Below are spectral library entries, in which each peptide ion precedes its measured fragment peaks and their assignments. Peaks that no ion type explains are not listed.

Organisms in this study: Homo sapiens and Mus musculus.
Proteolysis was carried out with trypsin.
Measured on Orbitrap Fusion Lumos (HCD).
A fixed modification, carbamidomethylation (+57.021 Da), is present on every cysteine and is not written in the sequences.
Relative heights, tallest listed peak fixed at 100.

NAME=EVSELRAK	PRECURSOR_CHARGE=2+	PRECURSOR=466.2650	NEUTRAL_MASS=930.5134
Product m/z | Rel. Int. (%) | assignment
703.409 | 100 | y6
457.259 | 75 | p-H2O 2+
201.123 | 49 | a2
352.208 | 24 | y6 2+
487.335 | 23 | y4
616.376 | 12 | y5
374.251 | 8 | y3
147.113 | 7 | y1
211.108 | 7 | b2-H2O
229.118 | 7 | b2
401.743 | 6 | y7 2+
298.140 | 5 | b3-H2O
685.398 | 4 | y6-H2O
802.477 | 4 | y7
785.413 | 4 | b7
686.386 | 3 | y6-NH3
598.367 | 3 | y5-H2O
218.150 | 3 | y2
767.403 | 3 | b7-H2O
696.370 | 3 | b6-H2O
343.202 | 2 | y6-H2O 2+
486.266 | 2 | int SELR
714.375 | 2 | b6
ID confidence: very strong

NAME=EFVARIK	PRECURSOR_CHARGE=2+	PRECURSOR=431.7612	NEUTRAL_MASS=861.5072
Product m/z | Rel. Int. (%) | assignment
586.404 | 100 | y5
487.336 | 93 | y4
422.756 | 64 | p-H2O 2+
249.124 | 55 | a2
147.113 | 19 | y1
293.706 | 19 | y5 2+
585.315 | 19 | b5-H2O
416.298 | 16 | y3
277.119 | 14 | b2
367.240 | 11 | y6 2+
733.471 | 11 | y6
259.108 | 11 | b2-H2O
470.309 | 9 | y4-NH3
469.325 | 8 | y4-H2O
358.177 | 8 | b3-H2O
569.378 | 6 | y5-NH3
260.197 | 6 | y2
327.214 | 6 | int VAR
698.398 | 6 | b6-H2O
716.411 | 5 | b6
603.325 | 4 | b5
244.171 | 2 | y4 2+
399.272 | 2 | y3-NH3
440.298 | 2 | int VARI
ID confidence: very strong

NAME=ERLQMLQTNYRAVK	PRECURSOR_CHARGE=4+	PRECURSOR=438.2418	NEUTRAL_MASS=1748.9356
Product m/z | Rel. Int. (%) | assignment
481.759 | 100 | y8-NH3 2+
527.295 | 96 | b4
658.335 | 76 | b5
481.265 | 57 | y8-H2O 2+
851.474 | 50 | y7
490.271 | 45 | y8 2+
426.241 | 43 | y7 2+
630.340 | 37 | a5
147.113 | 36 | y1
509.284 | 34 | b4-H2O
546.813 | 33 | y9 2+
398.252 | 28 | int RLQ
612.334 | 26 | y10 2+
750.426 | 26 | y6
640.324 | 23 | b5-H2O
381.225 | 18 | b3-H2O
286.152 | 18 | b2
529.294 | 17 | int RLQM
636.384 | 17 | y5
641.311 | 17 | b5-NH3
269.125 | 14 | b2-NH3
979.533 | 13 | y8
399.236 | 12 | b3
499.300 | 11 | a4
962.509 | 10 | y8-NH3
268.141 | 10 | b2-H2O
771.421 | 9 | b6
255.146 | 9 | b4-H2O 2+
264.151 | 8 | b4 2+
ID confidence: very strong

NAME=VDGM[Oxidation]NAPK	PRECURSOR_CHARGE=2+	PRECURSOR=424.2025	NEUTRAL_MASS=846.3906
Product m/z | Rel. Int. (%) | assignment
748.329 | 100 | y7
633.303 | 56 | y6
147.113 | 53 | y1
684.331 | 52 | y7-CH4SO
244.166 | 41 | y2
569.304 | 37 | y6-CH4SO
187.108 | 26 | a2
215.103 | 21 | b2
169.097 | 19 | int AP
730.319 | 11 | y7-H2O
429.246 | 9 | y4
315.202 | 7 | y3
226.154 | 5 | y2-H2O
731.307 | 5 | y7-NH3
390.145 | 5 | int GM[Oxidation]NA
434.133 | 4 | int DGM[Oxidation]N
576.282 | 3 | y5
319.107 | 3 | int GM[Oxidation]N
186.086 | 3 | int NA
ID confidence: very strong

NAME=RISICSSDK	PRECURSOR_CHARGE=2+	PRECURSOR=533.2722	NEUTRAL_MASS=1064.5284
Product m/z | Rel. Int. (%) | assignment
919.429 | 100 | b8
524.759 | 34 | p-NH3 2+
524.267 | 34 | p-H2O 2+
147.113 | 31 | y1
804.403 | 26 | b7
262.140 | 21 | y2
630.339 | 21 | b5
470.309 | 18 | b4
717.371 | 16 | b6
776.408 | 12 | a7
436.204 | 11 | y4
349.172 | 10 | y3
596.235 | 9 | y5
689.376 | 9 | a6
909.434 | 8 | y8
442.314 | 7 | a4
902.403 | 7 | b8-NH3
796.351 | 7 | y7
244.129 | 5 | y2-H2O
357.224 | 4 | b3
699.361 | 4 | b6-H2O
786.393 | 4 | b7-H2O
602.345 | 3 | a5
450.129 | 3 | int CSSD
315.673 | 3 | b5 2+
901.418 | 3 | b8-H2O
709.319 | 3 | y6
245.114 | 3 | y2-NH3
331.162 | 2 | y3-H2O
270.193 | 2 | b2
272.088 | 2 | int SSD-H2O
242.198 | 2 | a2
700.349 | 2 | b6-NH3
578.224 | 1 | y5-H2O
393.700 | 1 | b7-H2O 2+
787.381 | 1 | b7-NH3
248.069 | 1 | int CS
418.193 | 1 | y4-H2O
290.099 | 1 | int SSD
ID confidence: very strong

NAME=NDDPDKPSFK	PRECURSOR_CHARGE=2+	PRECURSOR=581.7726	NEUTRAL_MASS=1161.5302
Product m/z | Rel. Int. (%) | assignment
818.441 | 100 | y7
478.267 | 60 | y4
230.077 | 50 | b2
409.725 | 35 | y7 2+
933.467 | 34 | y8
345.104 | 34 | b3
467.238 | 33 | y8 2+
573.261 | 30 | p-NH3 2+
606.362 | 23 | y5
147.113 | 20 | y1
341.182 | 15 | int PDK
328.078 | 14 | b3-NH3
672.334 | 13 | int PDKPSF
202.082 | 13 | a2
524.751 | 12 | y9 2+
721.390 | 10 | y6
1048.493 | 9 | y9
213.050 | 8 | b2-NH3
294.182 | 7 | y2
1016.432 | 7 | b9
381.214 | 6 | y3
800.430 | 6 | y7-H2O
869.364 | 6 | b8
572.765 | 6 | p-H2O 2+
460.256 | 6 | y4-H2O
213.087 | 5 | int DP
915.462 | 4 | y8-H2O
212.067 | 3 | b2-H2O
244.130 | 3 | int DK
515.744 | 3 | y9-H2O 2+
ID confidence: very strong